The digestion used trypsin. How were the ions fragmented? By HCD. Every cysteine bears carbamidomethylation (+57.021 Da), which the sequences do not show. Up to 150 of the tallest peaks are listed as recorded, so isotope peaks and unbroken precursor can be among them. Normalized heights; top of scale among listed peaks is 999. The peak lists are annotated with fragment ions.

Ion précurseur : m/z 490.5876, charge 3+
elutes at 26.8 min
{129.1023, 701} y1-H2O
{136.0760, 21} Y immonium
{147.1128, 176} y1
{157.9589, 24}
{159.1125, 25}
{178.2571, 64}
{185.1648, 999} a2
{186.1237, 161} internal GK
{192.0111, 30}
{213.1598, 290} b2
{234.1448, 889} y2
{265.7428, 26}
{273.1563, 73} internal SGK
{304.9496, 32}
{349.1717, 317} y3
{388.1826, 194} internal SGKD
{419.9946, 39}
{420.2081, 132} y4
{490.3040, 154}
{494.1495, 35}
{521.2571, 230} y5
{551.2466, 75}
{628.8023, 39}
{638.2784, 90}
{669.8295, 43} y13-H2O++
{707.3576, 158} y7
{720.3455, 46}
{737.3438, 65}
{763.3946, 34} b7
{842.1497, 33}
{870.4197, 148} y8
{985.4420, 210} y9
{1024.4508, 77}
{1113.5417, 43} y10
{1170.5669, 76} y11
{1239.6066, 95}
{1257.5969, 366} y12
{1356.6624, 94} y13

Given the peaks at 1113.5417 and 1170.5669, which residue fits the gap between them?
That is a gap of 57.0252, so it matches glycine (G) (residue mass 57.0215).

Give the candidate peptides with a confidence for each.
IVSGKDYSVTAN(deam)SK (very high, 99%)

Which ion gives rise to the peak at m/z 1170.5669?
The ion y11 gives the peak at m/z 1170.5669; it corresponds to the last 11 residues (GKDYSVTANSK), charge 1+.

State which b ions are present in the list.
b2 and b7.

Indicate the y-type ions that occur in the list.
y1, y2, y3, y4, y5, y7, y8, y9, y10, y11, y12 and y13.

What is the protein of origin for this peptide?
L-lactate dehydrogenase A chain (LDHA, P13491, Oryctolagus cuniculus), residues 77 to 90 (other genes whose proteins hold it: 3).